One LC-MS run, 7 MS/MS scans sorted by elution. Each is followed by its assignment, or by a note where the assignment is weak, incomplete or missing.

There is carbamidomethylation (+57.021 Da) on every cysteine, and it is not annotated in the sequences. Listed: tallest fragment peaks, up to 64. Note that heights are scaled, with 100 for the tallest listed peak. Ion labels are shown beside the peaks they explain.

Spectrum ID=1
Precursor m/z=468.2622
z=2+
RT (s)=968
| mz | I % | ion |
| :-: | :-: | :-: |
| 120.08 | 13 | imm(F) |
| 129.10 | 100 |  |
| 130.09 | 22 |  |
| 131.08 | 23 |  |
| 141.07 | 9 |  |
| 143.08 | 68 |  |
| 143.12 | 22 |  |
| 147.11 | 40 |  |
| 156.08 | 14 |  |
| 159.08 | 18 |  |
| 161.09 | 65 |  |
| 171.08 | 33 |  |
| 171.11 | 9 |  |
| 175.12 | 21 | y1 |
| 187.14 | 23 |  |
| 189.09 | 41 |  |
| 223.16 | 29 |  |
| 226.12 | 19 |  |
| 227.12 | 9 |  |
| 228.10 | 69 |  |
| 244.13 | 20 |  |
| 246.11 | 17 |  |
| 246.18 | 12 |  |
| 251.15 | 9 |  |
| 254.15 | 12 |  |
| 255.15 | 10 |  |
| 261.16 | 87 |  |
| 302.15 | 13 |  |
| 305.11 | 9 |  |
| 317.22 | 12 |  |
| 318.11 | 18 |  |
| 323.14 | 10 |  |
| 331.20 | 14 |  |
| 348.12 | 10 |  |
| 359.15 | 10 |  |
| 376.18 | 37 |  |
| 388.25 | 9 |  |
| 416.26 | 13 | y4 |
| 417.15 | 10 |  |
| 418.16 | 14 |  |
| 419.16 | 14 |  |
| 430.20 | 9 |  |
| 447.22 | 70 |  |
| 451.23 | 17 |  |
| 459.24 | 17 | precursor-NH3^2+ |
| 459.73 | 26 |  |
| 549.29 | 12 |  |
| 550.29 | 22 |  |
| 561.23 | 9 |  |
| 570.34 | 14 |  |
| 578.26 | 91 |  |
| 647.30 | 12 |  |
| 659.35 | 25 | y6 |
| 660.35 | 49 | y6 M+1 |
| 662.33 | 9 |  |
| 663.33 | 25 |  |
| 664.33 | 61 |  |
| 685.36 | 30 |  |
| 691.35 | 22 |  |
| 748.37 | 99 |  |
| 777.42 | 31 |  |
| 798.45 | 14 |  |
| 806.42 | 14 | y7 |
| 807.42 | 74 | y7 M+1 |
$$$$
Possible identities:
1. KFNELGAR as its M+1 isotope (more likely than not)
Measured neutral mass: 934.510 Da (M+1 peak)

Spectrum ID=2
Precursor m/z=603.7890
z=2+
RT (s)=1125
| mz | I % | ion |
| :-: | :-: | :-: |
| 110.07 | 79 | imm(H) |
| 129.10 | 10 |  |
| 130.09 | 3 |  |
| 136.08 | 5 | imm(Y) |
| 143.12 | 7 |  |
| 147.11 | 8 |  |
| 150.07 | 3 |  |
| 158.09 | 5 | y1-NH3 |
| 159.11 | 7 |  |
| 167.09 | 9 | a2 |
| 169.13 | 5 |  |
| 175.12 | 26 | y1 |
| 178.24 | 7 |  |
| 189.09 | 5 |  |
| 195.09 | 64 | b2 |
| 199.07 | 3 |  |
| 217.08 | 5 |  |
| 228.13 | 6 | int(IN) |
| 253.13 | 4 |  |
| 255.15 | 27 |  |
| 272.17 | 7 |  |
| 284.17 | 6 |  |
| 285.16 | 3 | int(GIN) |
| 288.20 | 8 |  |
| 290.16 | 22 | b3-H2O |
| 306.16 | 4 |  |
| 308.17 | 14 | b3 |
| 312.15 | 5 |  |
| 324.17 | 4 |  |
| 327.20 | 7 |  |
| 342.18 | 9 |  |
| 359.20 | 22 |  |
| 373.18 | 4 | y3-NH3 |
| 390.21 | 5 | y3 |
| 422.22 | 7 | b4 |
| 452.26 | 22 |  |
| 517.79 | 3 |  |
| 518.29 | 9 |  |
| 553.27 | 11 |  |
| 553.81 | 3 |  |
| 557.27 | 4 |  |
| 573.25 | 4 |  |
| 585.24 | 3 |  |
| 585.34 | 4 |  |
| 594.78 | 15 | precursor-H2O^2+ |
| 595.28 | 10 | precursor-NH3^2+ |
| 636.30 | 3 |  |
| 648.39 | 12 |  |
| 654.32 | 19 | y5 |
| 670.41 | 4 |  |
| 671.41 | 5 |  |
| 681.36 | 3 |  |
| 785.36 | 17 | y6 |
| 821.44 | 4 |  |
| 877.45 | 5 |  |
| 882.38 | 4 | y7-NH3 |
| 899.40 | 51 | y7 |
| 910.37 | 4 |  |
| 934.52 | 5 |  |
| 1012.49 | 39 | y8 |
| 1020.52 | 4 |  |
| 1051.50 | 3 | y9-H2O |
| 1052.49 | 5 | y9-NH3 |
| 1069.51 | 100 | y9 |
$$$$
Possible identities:
1. HGINMTYSQR (almost certain)
Elemental formula: C50H79N17O16S; Monoisotopic mass: 1205.5611 Da; Intensity explained: 65%; Measured neutral mass: 1205.563 Da

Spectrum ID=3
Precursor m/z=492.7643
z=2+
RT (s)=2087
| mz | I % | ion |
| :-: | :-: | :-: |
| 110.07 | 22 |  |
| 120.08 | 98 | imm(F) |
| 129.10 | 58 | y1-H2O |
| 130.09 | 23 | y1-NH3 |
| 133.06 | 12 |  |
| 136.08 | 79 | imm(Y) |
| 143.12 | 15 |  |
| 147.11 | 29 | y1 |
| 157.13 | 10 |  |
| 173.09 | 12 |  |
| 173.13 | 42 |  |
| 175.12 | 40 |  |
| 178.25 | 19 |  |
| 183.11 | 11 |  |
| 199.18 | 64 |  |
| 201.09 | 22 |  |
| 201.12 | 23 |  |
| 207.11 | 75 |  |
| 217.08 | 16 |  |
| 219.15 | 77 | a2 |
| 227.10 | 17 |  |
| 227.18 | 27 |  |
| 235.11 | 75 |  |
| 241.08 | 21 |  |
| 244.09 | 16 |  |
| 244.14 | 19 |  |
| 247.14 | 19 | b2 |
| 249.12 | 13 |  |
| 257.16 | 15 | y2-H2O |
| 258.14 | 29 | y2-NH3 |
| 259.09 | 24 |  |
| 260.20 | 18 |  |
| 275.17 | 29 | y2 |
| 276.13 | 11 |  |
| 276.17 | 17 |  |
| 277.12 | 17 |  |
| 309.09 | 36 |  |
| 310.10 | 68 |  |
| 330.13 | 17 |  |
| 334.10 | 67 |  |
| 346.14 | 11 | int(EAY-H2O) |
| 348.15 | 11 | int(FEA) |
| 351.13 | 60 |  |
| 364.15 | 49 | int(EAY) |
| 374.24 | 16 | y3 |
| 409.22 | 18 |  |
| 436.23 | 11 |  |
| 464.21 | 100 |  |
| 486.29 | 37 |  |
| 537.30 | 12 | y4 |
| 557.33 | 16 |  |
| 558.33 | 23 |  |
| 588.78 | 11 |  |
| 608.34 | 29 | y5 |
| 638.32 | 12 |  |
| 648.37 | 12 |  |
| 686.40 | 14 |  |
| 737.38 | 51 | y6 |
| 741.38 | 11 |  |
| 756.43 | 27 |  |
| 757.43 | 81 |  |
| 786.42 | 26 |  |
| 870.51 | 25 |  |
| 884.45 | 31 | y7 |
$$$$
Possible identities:
1. VFEAYVQK as its M+1 isotope (almost certain)
Elemental formula: C47H70N10O13; Monoisotopic mass: 982.5124 Da; Intensity explained: 33%; Measured neutral mass: 983.514 Da (M+1 peak)

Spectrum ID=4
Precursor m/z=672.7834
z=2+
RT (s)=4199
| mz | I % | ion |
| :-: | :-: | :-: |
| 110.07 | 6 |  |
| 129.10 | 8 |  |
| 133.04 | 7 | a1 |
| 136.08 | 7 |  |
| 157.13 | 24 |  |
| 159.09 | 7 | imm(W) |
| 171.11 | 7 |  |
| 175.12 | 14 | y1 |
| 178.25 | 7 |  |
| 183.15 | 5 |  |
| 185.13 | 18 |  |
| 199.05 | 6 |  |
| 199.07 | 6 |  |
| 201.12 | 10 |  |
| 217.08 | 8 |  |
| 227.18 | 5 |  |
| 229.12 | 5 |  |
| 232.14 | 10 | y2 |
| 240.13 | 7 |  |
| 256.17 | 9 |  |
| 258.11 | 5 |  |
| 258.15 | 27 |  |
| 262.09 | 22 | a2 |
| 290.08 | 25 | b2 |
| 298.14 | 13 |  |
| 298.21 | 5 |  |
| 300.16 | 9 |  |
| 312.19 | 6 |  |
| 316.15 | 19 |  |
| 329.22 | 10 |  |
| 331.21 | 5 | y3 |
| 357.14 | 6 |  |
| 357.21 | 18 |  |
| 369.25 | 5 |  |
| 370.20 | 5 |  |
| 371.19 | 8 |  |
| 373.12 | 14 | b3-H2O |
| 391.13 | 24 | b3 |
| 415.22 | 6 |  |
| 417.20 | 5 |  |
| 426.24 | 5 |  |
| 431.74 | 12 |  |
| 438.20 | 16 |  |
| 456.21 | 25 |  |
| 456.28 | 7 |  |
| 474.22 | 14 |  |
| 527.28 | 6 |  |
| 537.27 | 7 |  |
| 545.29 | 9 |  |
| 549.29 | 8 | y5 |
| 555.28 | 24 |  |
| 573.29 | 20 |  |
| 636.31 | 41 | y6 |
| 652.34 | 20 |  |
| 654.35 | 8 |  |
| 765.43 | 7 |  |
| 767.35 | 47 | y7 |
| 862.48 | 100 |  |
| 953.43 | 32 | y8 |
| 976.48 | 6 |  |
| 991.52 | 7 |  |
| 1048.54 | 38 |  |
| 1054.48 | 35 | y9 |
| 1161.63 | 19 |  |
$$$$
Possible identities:
1. CETWMSSMVGR as its M+1 isotope (almost certain)
Elemental formula: C54H86N16O18S3; Monoisotopic mass: 1342.5468 Da; Intensity explained: 31%; Measured neutral mass: 1343.552 Da (M+1 peak)

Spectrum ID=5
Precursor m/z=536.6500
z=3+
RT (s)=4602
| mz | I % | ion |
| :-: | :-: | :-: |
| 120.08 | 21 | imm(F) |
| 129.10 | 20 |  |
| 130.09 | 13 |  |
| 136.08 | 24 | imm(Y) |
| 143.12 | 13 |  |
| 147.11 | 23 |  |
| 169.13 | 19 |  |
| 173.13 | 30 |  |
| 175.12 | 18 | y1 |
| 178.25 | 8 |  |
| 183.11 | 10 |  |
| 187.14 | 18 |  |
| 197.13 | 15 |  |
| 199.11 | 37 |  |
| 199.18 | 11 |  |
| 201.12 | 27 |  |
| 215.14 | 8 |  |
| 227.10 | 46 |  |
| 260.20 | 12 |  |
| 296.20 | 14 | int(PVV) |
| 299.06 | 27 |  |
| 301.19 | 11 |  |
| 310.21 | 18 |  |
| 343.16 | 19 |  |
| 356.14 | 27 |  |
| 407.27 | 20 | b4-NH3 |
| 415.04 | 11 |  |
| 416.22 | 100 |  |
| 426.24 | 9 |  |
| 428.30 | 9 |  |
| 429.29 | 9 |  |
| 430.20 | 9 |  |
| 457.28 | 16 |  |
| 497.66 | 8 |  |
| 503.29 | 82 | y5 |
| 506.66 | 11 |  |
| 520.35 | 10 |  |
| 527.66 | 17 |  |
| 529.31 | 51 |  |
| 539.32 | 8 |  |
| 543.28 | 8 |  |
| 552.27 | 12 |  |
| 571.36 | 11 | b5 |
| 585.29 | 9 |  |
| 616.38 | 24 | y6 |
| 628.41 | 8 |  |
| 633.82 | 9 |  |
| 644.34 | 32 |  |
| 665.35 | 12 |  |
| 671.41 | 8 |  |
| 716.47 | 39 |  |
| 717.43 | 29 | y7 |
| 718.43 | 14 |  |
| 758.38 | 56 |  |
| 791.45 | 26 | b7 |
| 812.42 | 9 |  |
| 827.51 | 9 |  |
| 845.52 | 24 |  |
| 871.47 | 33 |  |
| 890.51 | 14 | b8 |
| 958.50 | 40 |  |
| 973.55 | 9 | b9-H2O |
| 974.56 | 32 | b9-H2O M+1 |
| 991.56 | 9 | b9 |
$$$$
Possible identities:
1. KPVVFYGVTISGIAR as its M+1 isotope (highly likely)
Elemental formula: C76H123N19O19; Monoisotopic mass: 1605.9243 Da; Intensity explained: 25%; Measured neutral mass: 1606.928 Da (M+1 peak)

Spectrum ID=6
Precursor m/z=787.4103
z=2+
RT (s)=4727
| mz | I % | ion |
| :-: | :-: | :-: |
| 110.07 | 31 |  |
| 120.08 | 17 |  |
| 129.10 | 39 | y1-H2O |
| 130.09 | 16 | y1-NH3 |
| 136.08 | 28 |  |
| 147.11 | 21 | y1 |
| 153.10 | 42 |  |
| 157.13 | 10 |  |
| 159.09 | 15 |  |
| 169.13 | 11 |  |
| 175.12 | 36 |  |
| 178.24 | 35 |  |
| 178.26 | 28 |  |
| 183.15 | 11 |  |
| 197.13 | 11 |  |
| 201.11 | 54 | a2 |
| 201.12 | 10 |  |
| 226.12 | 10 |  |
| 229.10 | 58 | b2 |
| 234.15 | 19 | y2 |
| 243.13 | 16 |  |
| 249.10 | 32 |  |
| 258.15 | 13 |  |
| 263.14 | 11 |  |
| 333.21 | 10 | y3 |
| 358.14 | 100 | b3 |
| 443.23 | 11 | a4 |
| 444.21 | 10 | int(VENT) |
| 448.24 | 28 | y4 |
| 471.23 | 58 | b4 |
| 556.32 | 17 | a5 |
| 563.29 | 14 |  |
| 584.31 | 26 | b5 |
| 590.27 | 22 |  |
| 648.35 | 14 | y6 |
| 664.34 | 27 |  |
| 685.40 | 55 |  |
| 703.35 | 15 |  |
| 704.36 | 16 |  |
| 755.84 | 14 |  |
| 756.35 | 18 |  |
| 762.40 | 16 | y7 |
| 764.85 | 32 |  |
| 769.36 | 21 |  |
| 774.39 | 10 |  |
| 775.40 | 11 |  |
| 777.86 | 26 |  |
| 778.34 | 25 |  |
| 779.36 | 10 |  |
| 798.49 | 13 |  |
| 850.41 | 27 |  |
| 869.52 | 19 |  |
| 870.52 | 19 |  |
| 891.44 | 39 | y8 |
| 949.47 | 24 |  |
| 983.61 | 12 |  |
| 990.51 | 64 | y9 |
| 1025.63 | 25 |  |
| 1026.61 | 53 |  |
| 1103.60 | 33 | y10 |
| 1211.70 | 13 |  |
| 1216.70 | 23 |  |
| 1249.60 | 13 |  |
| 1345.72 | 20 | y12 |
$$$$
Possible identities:
1. PMELLVENTVDVSK (almost certain)
Elemental formula: C68H116N16O24S; Monoisotopic mass: 1572.8069 Da; Intensity explained: 41%; Measured neutral mass: 1572.806 Da

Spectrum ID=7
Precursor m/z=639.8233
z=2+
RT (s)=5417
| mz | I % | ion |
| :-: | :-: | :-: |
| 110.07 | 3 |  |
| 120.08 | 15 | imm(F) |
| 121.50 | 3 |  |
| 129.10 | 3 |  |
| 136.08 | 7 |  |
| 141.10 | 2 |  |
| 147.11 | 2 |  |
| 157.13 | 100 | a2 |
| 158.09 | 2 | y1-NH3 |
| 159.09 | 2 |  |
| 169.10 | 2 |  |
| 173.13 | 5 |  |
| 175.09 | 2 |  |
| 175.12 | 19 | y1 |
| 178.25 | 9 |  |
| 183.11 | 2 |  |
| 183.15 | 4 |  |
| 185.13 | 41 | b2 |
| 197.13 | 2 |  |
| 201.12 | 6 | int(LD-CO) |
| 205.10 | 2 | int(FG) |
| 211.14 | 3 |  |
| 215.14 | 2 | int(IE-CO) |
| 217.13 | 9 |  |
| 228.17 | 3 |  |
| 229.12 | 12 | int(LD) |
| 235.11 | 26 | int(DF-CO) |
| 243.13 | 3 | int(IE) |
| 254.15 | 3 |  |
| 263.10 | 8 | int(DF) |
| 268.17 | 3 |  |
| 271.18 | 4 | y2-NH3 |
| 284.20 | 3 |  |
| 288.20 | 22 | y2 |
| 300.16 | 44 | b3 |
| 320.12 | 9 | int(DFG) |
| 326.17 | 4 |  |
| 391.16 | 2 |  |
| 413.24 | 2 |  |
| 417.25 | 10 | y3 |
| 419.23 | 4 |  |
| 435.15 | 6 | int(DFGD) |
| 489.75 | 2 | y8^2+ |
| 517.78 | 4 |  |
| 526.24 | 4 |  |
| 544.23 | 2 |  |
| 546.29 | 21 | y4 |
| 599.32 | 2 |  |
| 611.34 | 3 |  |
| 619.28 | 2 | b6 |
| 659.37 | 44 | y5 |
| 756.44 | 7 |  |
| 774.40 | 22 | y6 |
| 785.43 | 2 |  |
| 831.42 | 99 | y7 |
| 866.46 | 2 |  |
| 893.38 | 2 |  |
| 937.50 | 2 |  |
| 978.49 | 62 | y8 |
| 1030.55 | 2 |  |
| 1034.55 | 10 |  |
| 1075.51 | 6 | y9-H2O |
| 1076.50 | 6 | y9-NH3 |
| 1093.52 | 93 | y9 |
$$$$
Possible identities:
1. ALDFGDIEELR as its M+1 isotope (almost certain)
Elemental formula: C56H88N14O20; Monoisotopic mass: 1276.6299 Da; Intensity explained: 84%; Measured neutral mass: 1277.632 Da (M+1 peak)

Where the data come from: Organism: Moorella thermoacetica ATCC 39073. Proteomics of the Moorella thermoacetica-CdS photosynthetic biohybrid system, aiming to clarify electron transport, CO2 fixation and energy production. Experimental condition: strain: ATCC 39073. The digestion used trypsin. Fragment spectra were generated by HCD and measured on Orbitrap Fusion Lumos.